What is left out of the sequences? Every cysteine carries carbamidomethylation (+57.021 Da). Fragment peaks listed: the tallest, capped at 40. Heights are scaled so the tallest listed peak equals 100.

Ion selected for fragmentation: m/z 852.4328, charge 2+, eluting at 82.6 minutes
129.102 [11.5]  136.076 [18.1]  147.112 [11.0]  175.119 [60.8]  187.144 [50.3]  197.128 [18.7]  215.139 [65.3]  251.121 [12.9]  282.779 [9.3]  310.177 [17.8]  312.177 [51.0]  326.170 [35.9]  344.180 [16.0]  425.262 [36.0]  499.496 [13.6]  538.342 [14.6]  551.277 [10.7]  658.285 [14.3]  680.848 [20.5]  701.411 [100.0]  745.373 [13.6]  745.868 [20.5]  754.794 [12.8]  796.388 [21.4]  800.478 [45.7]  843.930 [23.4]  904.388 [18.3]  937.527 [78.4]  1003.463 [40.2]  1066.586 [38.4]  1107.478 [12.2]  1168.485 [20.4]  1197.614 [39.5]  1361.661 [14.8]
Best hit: ITEYMEHVYLIHR (prob. 99%)
Modified residues: none
Elemental formula: C78H118N20O21S
Matched intensity: 79%
Protein match: Oxysterol-binding protein-related protein 2 (OSBPL2, Q9H1P3)
Species: Homo sapiens
Neutral mass: 1702.851 Da
Order taken from the database: I1-T2
Matched peaks:
136.08: imm(Y)
175.12: y1
187.14: a2
197.13: b2-H2O
215.14: b2
312.18: y2
326.17: b3-H2O
344.18: b3
425.26: y3
538.34: y4
680.85: y10++
701.41: y5
745.37: y11++
800.48: y6
843.93: p-NH3++
904.39: b7
937.53: y7
1003.46: b8
1066.59: y8
1197.61: y9

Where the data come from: Organism of origin: Homo sapiens. Conditions of this sample: strain: LoVo. The sample was digested using trypsin. Fragmentation used: HCD.